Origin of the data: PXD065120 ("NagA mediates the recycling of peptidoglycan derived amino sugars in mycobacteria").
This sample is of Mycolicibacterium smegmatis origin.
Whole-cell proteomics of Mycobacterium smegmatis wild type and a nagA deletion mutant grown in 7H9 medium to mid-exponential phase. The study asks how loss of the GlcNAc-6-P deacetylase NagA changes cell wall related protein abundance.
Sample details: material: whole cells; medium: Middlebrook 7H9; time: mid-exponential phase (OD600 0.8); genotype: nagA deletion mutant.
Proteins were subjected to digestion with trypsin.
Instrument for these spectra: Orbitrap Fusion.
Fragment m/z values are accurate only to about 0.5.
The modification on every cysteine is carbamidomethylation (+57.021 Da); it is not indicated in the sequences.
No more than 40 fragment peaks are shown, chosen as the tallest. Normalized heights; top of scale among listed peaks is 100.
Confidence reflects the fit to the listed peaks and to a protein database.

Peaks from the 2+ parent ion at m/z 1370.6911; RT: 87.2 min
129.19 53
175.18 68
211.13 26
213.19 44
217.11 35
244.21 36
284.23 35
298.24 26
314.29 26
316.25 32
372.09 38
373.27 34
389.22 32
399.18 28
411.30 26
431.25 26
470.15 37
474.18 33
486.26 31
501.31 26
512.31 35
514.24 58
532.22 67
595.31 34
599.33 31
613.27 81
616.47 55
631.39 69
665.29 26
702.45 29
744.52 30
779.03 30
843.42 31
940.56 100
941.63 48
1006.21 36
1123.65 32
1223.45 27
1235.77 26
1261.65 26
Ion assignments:
244.21  y2
616.47  y5
744.52  y6
1006.21  y18++
217.11  b2
532.22  b5
631.39  b6
843.42  b8
129.19  y1-H2O
501.31  y4-H2O
399.18  b4-H2O
514.24  b5-H2O
613.27  b6-H2O
389.22  a4
702.45  a7
Interpretation: TDTVDVVLGLESGADDYVM[+15.9949]KPFKPK (high)
Mass error: -0.0 ppm; Bonds covered: 8 of 24; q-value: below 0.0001; Protein match: DNA-binding response regulator MtrA (mtrA, A0QTK2); Protein positions: 86-110; Measured neutral mass: 2739.368 Da